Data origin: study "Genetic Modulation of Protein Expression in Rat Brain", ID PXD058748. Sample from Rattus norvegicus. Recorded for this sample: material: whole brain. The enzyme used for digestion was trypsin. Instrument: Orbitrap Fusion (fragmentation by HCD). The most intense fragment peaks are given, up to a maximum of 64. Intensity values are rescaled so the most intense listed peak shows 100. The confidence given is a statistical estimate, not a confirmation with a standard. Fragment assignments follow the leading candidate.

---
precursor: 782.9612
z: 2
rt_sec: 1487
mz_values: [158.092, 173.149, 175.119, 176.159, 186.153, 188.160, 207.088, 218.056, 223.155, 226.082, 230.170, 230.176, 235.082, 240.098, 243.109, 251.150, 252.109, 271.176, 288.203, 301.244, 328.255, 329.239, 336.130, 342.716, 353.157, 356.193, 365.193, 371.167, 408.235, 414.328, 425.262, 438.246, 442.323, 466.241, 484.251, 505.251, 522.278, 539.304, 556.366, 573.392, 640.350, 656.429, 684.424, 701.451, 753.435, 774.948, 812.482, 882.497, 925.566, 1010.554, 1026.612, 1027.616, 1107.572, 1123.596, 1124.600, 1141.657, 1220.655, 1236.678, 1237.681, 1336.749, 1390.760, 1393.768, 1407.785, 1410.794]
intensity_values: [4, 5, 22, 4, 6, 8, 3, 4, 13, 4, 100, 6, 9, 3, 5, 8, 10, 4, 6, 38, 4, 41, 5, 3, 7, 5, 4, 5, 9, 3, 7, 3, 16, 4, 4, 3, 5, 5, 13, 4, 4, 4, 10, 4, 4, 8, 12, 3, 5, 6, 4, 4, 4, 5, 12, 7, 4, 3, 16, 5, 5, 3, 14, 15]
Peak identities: 175.119 is y1, 288.203 is y2, 425.262 is y3, 539.304 is y4, 640.350 is y5, 753.435 is y6, 1123.596 is y9, 1236.678 is y10, 329.239 is b1, 442.323 is b2, 556.366 is b3, 684.424 is b4, 812.482 is b5, 925.566 is b6, 1026.612 is b7, 158.092 is y1-NH3, 271.176 is y2-NH3, 408.235 is y3-NH3, 522.278 is y4-NH3, 301.244 is a1, 414.328 is a2, 656.429 is a4, 353.157 is int(TNH), 356.193 is int(LNQ), 365.193 is int(NHI), 371.167 is int(NQQ), 466.241 is int(LTNH), 484.251 is int(LNQQ), 230.170 is tag ion, 1027.616 is b7 iso1
Best match: (tmt)-VLNQQLTNHIR
Probability correct: 99%
Also possible: none close
Error: +1.9 ppm
Intensity explained: 63%
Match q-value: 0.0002